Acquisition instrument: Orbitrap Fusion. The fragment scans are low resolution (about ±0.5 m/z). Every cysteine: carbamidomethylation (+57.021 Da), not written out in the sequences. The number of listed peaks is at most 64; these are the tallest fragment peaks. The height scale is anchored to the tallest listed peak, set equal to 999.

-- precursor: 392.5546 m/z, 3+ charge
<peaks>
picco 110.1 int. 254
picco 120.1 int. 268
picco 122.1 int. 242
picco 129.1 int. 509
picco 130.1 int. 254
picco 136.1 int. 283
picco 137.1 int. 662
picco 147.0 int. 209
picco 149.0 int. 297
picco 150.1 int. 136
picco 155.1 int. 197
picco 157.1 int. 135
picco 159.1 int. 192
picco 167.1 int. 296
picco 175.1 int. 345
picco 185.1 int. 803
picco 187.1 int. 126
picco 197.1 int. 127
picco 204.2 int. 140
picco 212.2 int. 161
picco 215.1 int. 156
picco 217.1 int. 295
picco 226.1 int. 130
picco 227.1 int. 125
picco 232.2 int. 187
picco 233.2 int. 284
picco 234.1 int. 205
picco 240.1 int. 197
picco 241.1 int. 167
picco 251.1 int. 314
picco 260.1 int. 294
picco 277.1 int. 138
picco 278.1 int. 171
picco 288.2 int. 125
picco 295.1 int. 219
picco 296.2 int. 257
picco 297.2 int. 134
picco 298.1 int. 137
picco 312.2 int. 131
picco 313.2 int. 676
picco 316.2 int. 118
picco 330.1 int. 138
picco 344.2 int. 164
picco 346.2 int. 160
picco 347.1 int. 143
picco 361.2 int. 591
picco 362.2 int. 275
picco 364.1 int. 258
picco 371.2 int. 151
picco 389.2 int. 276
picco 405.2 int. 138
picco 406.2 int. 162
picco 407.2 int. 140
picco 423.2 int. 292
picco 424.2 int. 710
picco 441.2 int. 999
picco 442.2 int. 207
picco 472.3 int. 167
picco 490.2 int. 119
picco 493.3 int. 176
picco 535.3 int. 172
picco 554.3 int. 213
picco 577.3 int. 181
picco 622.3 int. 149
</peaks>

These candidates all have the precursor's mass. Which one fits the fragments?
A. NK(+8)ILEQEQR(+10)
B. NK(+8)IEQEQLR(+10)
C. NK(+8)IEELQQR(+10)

C, namely NK(+8)IEELQQR(+10).

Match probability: 99%
Interpreted peaks: [(167.1, "y1-H2O+"), (185.1, "y1+"), (251.1, "b2+"), (295.1, "y2-H2O+"), (296.2, "y2-NH3+"), (313.2, "y2+"), (346.2, "b3-H2O+"), (364.1, "b3+"), (423.2, "y3-H2O+ or b7-H2O++"), (441.2, "y3+"), (442.2, "y3+ iso1"), (493.3, "b4+"), (554.3, "y4+"), (622.3, "b5+")]